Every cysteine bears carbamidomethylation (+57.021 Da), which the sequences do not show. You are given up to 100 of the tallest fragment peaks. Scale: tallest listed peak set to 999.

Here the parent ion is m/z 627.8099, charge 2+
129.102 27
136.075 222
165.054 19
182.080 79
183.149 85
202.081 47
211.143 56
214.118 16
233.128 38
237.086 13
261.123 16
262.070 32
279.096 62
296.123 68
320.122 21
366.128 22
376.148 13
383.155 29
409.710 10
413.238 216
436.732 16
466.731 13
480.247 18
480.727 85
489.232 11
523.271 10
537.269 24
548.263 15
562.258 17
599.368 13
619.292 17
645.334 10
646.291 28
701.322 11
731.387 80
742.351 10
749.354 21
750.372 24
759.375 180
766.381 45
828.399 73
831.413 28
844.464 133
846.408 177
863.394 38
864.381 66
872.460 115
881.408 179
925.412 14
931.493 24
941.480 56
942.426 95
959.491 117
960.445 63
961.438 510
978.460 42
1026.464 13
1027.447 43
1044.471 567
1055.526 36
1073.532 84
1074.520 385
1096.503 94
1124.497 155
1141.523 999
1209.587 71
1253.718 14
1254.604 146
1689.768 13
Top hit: LPYDRNISNY
ID confidence: very high
Alternative assignments: nothing close
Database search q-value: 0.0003
Neutral mass: 1253.605 Da
Residues the ladder does not order: none
Matched peaks: 182.080 y1 +Y | 296.123 y2 +N | 383.155 y3 +S | 766.381 y6 +RNI | 881.408 y7 +D | 1044.471 y8 +Y | 1141.523 y9 +P | 211.143 b2 +LP | 489.232 b4 +YD | 645.334 b5 +R | 759.375 b6 +N | 872.460 b7 +I | 436.732 b7++ | 959.491 b8 +S | 480.247 b8++ | 1073.532 b9 +N | 537.269 b9++ | 279.096 y2-NH3 | 366.128 y3-NH3 | 749.354 y6-NH3 | 863.394 y7-H2O | 864.381 y7-NH3 | 1026.464 y8-H2O | 1027.447 y8-NH3 | 1124.497 y9-NH3 | 562.258 y9-H2O++ | 742.351 b6-NH3 | 941.480 b8-H2O | 1055.526 b9-H2O | 183.149 a2 | 844.464 a7 | 931.493 a8 | 619.292 precursor-NH3++ | 1254.604 precursor | 202.081 internal SN | 233.128 internal PY-CO | 261.123 internal PY | 376.148 internal PYD | 646.291 internal PYDRN | 136.075 Imm-Y

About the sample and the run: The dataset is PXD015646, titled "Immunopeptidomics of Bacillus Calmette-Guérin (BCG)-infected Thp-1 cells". Recorded for this sample: organism: Homo sapiens infected with Mycobacterium bovis BCG; strain: THP-1; material: macrophage-like cells (PMA-differentiated); treatment: infection with BCG-GFP; extract: HLA class I-bound peptides (W6/32 immunoprecipitation); fraction: pooled odd HPLC fractions. Note that the peptides were measured with no protease digestion. Data were collected on Orbitrap Fusion Lumos.